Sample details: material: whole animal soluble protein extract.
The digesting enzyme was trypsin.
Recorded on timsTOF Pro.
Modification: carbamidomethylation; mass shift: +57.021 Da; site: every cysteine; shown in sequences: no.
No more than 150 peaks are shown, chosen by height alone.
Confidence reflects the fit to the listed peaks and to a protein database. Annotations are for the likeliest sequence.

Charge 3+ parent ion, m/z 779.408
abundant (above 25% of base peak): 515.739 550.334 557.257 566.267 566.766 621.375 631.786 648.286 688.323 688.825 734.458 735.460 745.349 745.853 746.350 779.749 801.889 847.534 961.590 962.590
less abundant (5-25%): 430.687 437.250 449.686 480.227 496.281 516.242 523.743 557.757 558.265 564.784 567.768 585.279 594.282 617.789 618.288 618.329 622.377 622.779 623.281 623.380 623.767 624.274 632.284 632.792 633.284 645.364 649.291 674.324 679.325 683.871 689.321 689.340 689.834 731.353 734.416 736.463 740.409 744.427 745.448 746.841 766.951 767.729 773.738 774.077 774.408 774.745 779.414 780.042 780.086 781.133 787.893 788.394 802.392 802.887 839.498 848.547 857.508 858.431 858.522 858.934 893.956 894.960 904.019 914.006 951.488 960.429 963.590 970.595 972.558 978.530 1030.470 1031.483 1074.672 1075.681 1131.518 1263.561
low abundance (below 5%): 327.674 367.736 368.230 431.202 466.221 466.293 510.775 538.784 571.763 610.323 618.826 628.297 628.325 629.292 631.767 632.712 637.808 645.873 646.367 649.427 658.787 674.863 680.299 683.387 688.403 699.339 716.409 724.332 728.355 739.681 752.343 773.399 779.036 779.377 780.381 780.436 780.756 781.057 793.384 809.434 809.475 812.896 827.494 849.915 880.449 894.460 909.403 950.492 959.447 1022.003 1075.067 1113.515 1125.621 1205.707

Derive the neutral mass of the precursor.
The neutral mass is 2335.202 Da, from (m/z − 1.00728) × 3.

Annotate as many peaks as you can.
  437.250 y3
  550.334 y4
  621.375 y5
  734.458 y6
  367.736 y6 2+
  847.534 y7
  961.590 y8
  1074.672 y9
  1205.707 y10
  648.286 b6
  745.349 b7
  430.687 b8 2+
  959.447 b9
  480.227 b9 2+
  1030.470 b10
  515.739 b10 2+
  1131.518 b11
  566.267 b11 2+
  631.786 b12 2+
  688.323 b13 2+
  801.889 b15 2+
  858.431 b16 2+
  893.956 b17 2+
  950.492 b18 2+
  645.364 y11-NH3 2+
  1113.515 b11-H2O
  557.257 b11-H2O 2+
  622.779 b12-H2O 2+
  679.325 b13-H2O 2+
  793.384 b15-NH3 2+
  849.915 b16-NH3 2+
  773.399 precursor-H2O 3+
  773.738 precursor-NH3 3+
  779.414 precursor 3+
  516.242 b10 2+ isotope
  557.757 b11-H2O 2+ isotope
  566.766 b11 2+ isotope
  622.377 y5 isotope
  623.281 b12-H2O 2+ isotope
  623.380 y5 2nd isotope
  632.284 b12 2+ isotope
  649.291 b6 isotope
  688.825 b13 2+ isotope
  689.321 b13 2+ 2nd isotope
  735.460 y6 isotope
  736.463 y6 2nd isotope
  746.350 b7 isotope
  774.077 precursor-NH3 3+ isotope
  774.408 precursor-NH3 3+ 2nd isotope
  774.745 precursor-NH3 3+ 3rd isotope
  779.749 precursor 3+ isotope
  780.086 precursor 3+ 2nd isotope
  802.392 b15 2+ isotope
  802.887 b15 2+ 2nd isotope
  858.934 b16 2+ isotope
  894.460 b17 2+ isotope
  962.590 y8 isotope
  963.590 y8 2nd isotope
  1075.681 y9 isotope

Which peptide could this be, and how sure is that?
TSGHQHPDVATMLNILALVYR (0.99)

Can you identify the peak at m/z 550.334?
The peak at m/z 550.334 is the ion y4, which here means the last 4 residues (LVYR), charge 1+.

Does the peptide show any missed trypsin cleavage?
No, none.

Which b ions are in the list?
b6, b7, b8, b9, b10, b11, b12, b13, b15, b16, b17 and b18.

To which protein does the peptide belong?
Kinesin light chain (EDS130_LOCUS25907, A0A814XA73, Adineta ricciae), residues 252 to 272 (shared; other genes: 24).